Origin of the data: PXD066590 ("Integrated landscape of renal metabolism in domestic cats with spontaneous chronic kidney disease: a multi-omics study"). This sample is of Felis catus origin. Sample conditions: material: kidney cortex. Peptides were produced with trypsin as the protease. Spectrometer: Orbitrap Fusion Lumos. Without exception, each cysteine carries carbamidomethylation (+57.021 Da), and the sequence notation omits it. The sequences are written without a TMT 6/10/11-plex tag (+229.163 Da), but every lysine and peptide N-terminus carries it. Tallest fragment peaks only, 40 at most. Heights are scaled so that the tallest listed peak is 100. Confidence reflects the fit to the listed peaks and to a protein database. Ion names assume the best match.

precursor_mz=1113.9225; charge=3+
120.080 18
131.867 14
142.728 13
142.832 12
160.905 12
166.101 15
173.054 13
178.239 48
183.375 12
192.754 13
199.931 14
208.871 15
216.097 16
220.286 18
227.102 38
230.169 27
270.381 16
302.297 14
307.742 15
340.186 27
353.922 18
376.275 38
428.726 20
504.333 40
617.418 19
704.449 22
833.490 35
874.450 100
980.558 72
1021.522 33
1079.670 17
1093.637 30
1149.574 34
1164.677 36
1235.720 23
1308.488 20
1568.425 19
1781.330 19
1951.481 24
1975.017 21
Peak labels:
m/z 376.28: y1 +K
m/z 504.33: y2 +Q
m/z 617.42: y3 +I
m/z 704.45: y4 +S
m/z 833.49: y5 +E
m/z 980.56: y6 +F
m/z 1093.64: y7 +I
m/z 1164.68: y8 +A
m/z 1235.72: y9 +A
m/z 874.45: b6
m/z 1021.52: b7 +F
m/z 1149.57: b8 +Q
m/z 216.10: internal QS
m/z 227.10: internal PE
m/z 340.19: internal PEL
m/z 120.08: imm. F
m/z 230.17: whole tag
Suggested sequence: SPLMSEFQSQISSNPELAAIFESIQK - very likely, 90%
Modifications: only the fixed ones; Elemental formula: C143[13C]8H241N33[15N]2O47S; Monoisotopic mass: 3338.7474 Da; Mass error: -0.5 ppm; Bond coverage: 12 of 25; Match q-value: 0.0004; Protein's organism: Felis catus; Observed mass: 3338.746 Da